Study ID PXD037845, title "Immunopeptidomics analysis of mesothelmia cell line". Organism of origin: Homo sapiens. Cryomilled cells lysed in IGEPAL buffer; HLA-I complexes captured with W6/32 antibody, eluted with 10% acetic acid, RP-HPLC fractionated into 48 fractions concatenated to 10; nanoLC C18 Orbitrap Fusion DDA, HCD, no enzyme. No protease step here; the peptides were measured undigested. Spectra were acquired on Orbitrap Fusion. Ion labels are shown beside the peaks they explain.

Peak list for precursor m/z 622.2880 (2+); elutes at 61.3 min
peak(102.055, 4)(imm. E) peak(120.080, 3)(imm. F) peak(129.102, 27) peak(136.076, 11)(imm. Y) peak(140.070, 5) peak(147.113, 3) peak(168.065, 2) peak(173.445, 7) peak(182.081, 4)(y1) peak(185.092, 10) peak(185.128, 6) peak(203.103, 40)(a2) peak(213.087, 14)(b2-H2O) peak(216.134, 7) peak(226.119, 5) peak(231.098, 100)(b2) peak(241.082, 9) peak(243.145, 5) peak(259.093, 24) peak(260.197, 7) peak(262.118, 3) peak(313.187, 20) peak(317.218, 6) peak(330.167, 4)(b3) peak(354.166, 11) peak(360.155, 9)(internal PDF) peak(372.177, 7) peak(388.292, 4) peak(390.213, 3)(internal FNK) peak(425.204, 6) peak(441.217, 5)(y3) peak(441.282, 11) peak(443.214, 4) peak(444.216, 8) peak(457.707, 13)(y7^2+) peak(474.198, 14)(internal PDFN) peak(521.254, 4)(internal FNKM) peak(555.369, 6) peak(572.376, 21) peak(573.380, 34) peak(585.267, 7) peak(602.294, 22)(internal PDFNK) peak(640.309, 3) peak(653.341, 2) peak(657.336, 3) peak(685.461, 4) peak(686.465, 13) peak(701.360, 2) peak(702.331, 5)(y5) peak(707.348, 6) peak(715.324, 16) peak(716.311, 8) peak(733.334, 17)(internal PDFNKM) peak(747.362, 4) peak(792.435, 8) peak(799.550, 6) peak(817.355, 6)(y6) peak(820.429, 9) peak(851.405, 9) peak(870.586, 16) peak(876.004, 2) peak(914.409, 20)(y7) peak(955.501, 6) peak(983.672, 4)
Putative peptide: TEVPDFNKMY
Reliability: firm
PTMs: none | Chemical formula: C56H82N12O18S | Monoisotopic mass: 1242.5591 Da | Precursor mass error: +1.9 ppm | Matched intensity: 44% | Backbone bonds with an ion: 6 of 9 | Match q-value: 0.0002 | Species: Homo sapiens | Neutral mass: 1242.561 Da | Order not shown by the fragments: T1-E2, F6-N7, K8-M9
Likely also present: EEIAIIPSKKL/2 at m/z 620.88, with 259.093 is b2 | 260.197 is y2 | 372.177 is b3 | 388.292 is y3 | 443.214 is b4 | 572.376 is y5 | 685.461 is y6